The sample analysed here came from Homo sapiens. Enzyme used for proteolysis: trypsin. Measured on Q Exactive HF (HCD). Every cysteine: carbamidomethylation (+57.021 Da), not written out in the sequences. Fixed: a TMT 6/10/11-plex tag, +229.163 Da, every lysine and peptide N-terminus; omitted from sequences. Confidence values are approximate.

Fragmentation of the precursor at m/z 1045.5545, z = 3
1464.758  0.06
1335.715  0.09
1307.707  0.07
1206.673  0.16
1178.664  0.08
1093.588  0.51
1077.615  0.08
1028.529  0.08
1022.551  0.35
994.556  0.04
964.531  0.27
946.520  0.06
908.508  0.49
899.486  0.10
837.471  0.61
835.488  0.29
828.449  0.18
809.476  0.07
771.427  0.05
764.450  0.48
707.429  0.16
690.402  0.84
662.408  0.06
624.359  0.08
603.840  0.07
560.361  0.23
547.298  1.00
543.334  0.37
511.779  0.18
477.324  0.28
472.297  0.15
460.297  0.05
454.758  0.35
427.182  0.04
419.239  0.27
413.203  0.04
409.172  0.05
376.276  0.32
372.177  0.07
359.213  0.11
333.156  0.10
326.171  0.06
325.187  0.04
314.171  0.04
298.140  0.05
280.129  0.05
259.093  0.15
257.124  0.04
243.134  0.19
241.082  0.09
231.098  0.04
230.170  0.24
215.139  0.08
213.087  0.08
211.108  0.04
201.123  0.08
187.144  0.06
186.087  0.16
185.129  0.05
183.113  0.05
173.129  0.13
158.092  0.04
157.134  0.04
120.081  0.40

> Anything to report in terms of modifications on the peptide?
Affirmative: oxidation on M22.

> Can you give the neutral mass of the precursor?
Take the m/z, subtract 1.00728, multiply what remains by 3, and you get 3133.642 Da.

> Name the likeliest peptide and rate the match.
ELAFFANALEEVSIETIEAGFM[Oxidation]TK
Reliability: almost certain, 99%

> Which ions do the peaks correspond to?
120.08 Imm-F, 157.13 internal LA-CO, 158.09 internal AN-CO, 173.13 internal SI-CO, 183.11 internal SI-H2O, 185.13 internal LA, 186.09 internal AN, 187.14 internal TI-CO, 201.12 internal SI, 213.09 internal ET-H2O, 215.14 internal TI, 230.17 intact tag, 231.10 internal ET, 241.08 internal EE-H2O, 243.13 internal LE, 257.12 internal ANA, 259.09 internal EE, 314.17 internal ALE, 333.16 internal FAN, 359.21 b1, 372.18 internal LEE, 376.28 y1, 460.30 y2-NH3, 472.30 b2, 477.32 y2, 543.33 b3, 560.36 y3-CH4SO, 624.36 y3, 662.41 a4, 690.40 b4, 707.43 y4-CH4SO, 764.45 y5-CH4SO, 771.43 y4, 809.48 a5, 828.45 y5, 835.49 y6-CH4SO, 837.47 b5, 899.49 y6, 908.51 b6, 964.53 y7-CH4SO, 994.56 a7, 1022.55 b7, 1028.53 y7, 1077.62 y8-CH4SO, 1093.59 b8, 1178.66 y9-CH4SO, 1206.67 b9, 1307.71 y10-CH4SO, 1335.72 b10, 1464.76 b11